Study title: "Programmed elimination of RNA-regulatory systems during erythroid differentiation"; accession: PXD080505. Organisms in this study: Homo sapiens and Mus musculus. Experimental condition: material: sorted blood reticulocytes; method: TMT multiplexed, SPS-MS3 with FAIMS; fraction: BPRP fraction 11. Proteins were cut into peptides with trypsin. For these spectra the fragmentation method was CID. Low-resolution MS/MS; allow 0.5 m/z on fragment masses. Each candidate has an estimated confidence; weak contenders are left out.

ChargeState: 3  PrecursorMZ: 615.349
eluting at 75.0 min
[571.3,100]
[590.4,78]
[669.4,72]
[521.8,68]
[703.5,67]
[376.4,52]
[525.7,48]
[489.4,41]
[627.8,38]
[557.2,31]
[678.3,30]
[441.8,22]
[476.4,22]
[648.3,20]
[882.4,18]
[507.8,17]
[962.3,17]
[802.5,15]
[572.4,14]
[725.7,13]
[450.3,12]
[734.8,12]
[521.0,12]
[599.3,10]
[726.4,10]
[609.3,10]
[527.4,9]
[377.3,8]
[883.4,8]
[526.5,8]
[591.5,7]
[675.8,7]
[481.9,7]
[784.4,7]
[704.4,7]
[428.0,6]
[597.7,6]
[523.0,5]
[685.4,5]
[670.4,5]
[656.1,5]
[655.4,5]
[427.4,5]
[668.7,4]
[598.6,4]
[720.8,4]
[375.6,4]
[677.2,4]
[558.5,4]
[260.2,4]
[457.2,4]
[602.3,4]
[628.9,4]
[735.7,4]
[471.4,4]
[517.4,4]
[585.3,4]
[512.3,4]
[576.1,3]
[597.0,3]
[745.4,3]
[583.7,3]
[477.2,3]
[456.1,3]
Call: [TMT6plex]-WTMPHC[Carbamidomethyl]VLTLK[TMT6plex]
Estimated probability: 0.99
Also possible: none in contention
Mods: a TMT 6/10/11-plex tag on the N-terminus, carbamidomethylation on C6 and a TMT 6/10/11-plex tag on K11 | Formula: C79[13C]8H140N18[15N]2O19S2 | Calculated mass: 1843.0254 Da | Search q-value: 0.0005 | Observed mass: 1843.025 Da | Order taken from the database: W1-T2
Fragment ions: 571.3: b7²⁺, 590.4: y3, 669.4: b9-H2O²⁺, 521.8: b6²⁺, 703.5: y4, 376.4: y1, 489.4: y2, 627.8: b8²⁺, 678.3: b9²⁺, 441.8: b5²⁺, 648.3: b3, 882.4: b5, 802.5: y5, 734.8: b10²⁺, 599.3: y8²⁺, 726.4: b10-H2O²⁺ or b10-NH3²⁺, 609.3: parent-H2O³⁺, 377.3: y1 M+1, 883.4: b5 M+1, 591.5: y3 M+1, 481.9: y6²⁺, 704.4: y4 M+1, 685.4: y4-H2O, 517.4: b2, 745.4: b4